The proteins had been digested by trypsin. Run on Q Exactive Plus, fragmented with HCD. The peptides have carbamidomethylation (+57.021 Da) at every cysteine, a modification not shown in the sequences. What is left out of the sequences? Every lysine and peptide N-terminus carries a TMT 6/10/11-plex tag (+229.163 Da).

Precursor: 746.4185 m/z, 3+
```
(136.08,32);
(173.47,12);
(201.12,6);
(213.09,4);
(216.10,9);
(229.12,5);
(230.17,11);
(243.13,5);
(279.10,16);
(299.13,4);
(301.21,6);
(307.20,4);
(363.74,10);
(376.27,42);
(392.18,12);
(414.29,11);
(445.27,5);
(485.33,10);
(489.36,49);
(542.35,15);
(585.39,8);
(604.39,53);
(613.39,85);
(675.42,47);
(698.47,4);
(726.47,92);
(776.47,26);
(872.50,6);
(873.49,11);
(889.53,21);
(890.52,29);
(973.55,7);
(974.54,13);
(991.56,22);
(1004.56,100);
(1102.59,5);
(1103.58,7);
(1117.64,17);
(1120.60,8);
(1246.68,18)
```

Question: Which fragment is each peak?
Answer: 376.27 (y1 +K) | 489.36 (y2 +L) | 604.39 (y3 +D) | 675.42 (y4 +A) | 776.47 (y5 +T) | 890.52 (y6 +N) | 991.56 (y7 +T) | 1120.60 (y8 +E) | 301.21 (b1 +A) | 414.29 (b2 +I) | 485.33 (b3 +A) | 542.35 (b4 +G) | 613.39 (b5 +A) | 726.47 (b6 +L) | 889.53 (b7 +Y) | 1004.56 (b8 +D) | 1117.64 (b9 +L) | 1246.68 (b10 +E) | 872.50 (y6-18) | 873.49 (y6-17) | 973.55 (y7-18) | 974.54 (y7-17) | 1102.59 (y8-18) | 1103.58 (y8-17) | 585.39 (a5) | 698.47 (a6) | 201.12 (int(DL-28)) | 216.10 (int(TN)) | 229.12 (int(DL)) | 243.13 (int(LE)) | 279.10 (int(YD)) | 392.18 (int(LYD)) | 136.08 (immonium Y) | 230.17 (whole tag)

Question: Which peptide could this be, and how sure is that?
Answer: AIAGALYDLETNTADLK [0.99]

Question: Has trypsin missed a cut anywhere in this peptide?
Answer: There are none.

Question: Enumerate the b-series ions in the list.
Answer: b1, b2, b3, b4, b5, b6, b7, b8, b9 and b10.